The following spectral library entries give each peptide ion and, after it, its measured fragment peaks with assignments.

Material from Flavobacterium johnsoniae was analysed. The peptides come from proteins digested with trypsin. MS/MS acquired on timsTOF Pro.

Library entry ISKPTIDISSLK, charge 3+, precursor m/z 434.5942
[216.136]=9
[316.147]=5 "int DIS"
[330.165]=6 "int TID"
[339.796]=14
[342.225]=6
[358.168]=9
[363.209]=8
[369.227]=5
[381.244]=9
[387.235]=5
[396.208]=7
[406.271]=4
[410.267]=5
[414.231]=6 "int SKPT"
[417.253]=5
[425.300]=6
[427.218]=22 "int PTID"
[438.170]=8
[444.244]=5
[456.292]=4
[471.977]=4
[472.256]=6
[476.284]=5
[481.314]=5
[483.300]=4
[498.254]=6
[499.311]=5
[501.330]=6
[505.301]=8
[527.298]=7
[529.296]=5
[531.313]=6
[541.294]=9
[547.356]=6
[551.325]=18 "y10²⁺"
[556.320]=9
[574.354]=6
[576.789]=7
[582.301]=7
[590.328]=8
[593.346]=5
[595.338]=6
[641.367]=4
[659.373]=41
[662.373]=30 "y6"
[670.401]=4
[682.586]=5
[703.304]=11
[738.395]=5 "b7-NH3"
[756.429]=8
[758.446]=28
[773.452]=5
[775.442]=9 "y7"
[847.506]=6
[871.530]=12
[876.509]=18 "y8"
[886.508]=8
[889.303]=7
[953.528]=12
[955.538]=6 "b9"
[973.562]=100 "y9"
[977.562]=7
[999.654]=7
[1238.720]=11
Match confidence: 0.99

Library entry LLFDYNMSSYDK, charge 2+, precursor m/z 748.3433
[243.112]=6
[246.093]=7
[270.176]=7
[281.431]=23
[313.153]=6
[376.189]=6 "int LFD"
[431.224]=6
[495.183]=7
[512.235]=16 "y4"
[533.179]=7
[539.251]=7 "int LFDY"
[555.212]=9
[561.244]=12
[570.252]=6
[588.288]=15
[596.196]=8
[599.259]=18 "y5"
[605.254]=9
[617.245]=8
[621.376]=11
[624.267]=6
[631.399]=9
[635.239]=15
[636.752]=6
[654.843]=6
[678.350]=10
[688.402]=11
[691.815]=6
[697.304]=12
[713.277]=10 "y6-NH3"
[730.316]=19 "y6"
[732.269]=33
[733.304]=9
[740.893]=9
[750.354]=34
[775.323]=16
[787.452]=6
[823.453]=12
[844.358]=71 "y7"
[874.477]=11
[945.321]=7
[945.559]=7
[979.538]=7
[988.350]=6
[990.382]=6 "y8-NH3"
[999.512]=6
[1007.408]=17 "y8"
[1008.402]=23
[1078.591]=11
[1104.429]=7 "y9-H2O"
[1122.441]=80 "y9"
[1123.346]=9
[1124.432]=16
[1124.638]=6
[1176.666]=6
[1192.651]=7
[1225.626]=6
[1252.513]=9
[1269.507]=100 "y10"
[1271.508]=15
[1332.670]=7
[1431.777]=11
[1477.655]=17
[1496.722]=48
Match confidence: 0.99

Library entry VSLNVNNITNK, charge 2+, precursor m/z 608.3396
[261.158]=6 "y2"
[282.182]=12 "b3-H2O"
[320.149]=8
[328.186]=6
[362.203]=18 "y3"
[369.212]=13
[396.220]=5 "b4-H2O"
[414.240]=10 "b4"
[417.232]=5
[424.219]=10
[441.230]=8
[451.285]=5
[458.742]=12 "y8²⁺"
[468.283]=8
[475.289]=11 "y4"
[479.274]=8
[485.304]=14
[495.287]=8 "b5-H2O"
[508.264]=5
[513.301]=17 "b5"
[516.301]=12
[533.790]=9
[534.215]=5
[543.514]=7
[550.794]=10
[555.289]=15
[558.800]=4 "y10²⁺"
[559.303]=10
[567.284]=6
[587.318]=10
[589.321]=24 "y5"
[589.726]=5
[591.798]=11
[596.321]=5
[623.343]=7
[651.331]=8
[670.319]=7
[702.424]=5
[703.378]=98 "y6"
[713.355]=6
[714.339]=19
[724.364]=8 "b7-NH3"
[738.374]=9
[766.374]=5
[802.443]=84 "y7"
[812.424]=11
[820.432]=7
[837.459]=10 "b8-NH3"
[855.481]=5
[882.428]=5
[899.456]=30 "y8-NH3"
[916.484]=88 "y8"
[921.448]=5
[1012.545]=25 "y9-NH3"
[1029.578]=100 "y9"
[1098.563]=9
[1099.586]=13 "y10-NH3"
[1116.608]=24 "y10"
[1126.598]=6
[1128.576]=5
[1165.573]=11
[1179.658]=14
[1198.642]=26
[1215.661]=47
Match confidence: 0.99

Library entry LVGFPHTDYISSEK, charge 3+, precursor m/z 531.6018
[264.087]=4
[277.163]=2
[333.171]=5
[336.162]=2
[338.215]=3
[341.145]=3
[348.972]=2
[366.157]=3
[402.151]=4
[407.171]=2
[433.925]=3
[437.216]=3
[445.319]=3
[448.264]=3
[484.495]=5
[490.189]=2
[494.220]=7
[498.247]=3
[506.274]=3
[515.921]=5
[520.911]=2
[524.292]=3
[545.746]=4
[557.872]=3
[563.304]=3 "y5"
[580.778]=14
[589.676]=3
[603.362]=2
[610.309]=3
[612.271]=3
[617.324]=3
[623.247]=2
[641.335]=3
[644.837]=4
[646.245]=2
[653.284]=3
[662.316]=9 "y11²⁺"
[673.299]=4
[679.312]=15
[681.831]=4 "y12-H2O²⁺"
[686.303]=2
[692.838]=5
[710.920]=3
[720.383]=4
[726.376]=11 "y6"
[727.342]=5 "int PHTDYI"
[740.361]=32 "y13²⁺"
[750.939]=2
[804.383]=3
[820.473]=3
[823.378]=4 "y7-H2O"
[879.410]=3
[925.422]=3 "y8-NH3"
[942.454]=13 "y8"
[1032.266]=3
[1041.546]=2
[1079.462]=16
[1080.558]=3
[1123.603]=3
[1158.542]=13 "y10-H2O"
[1176.548]=100 "y10"
[1380.634]=67 "y12"
[1383.665]=17
[1590.717]=11
Match confidence: 0.99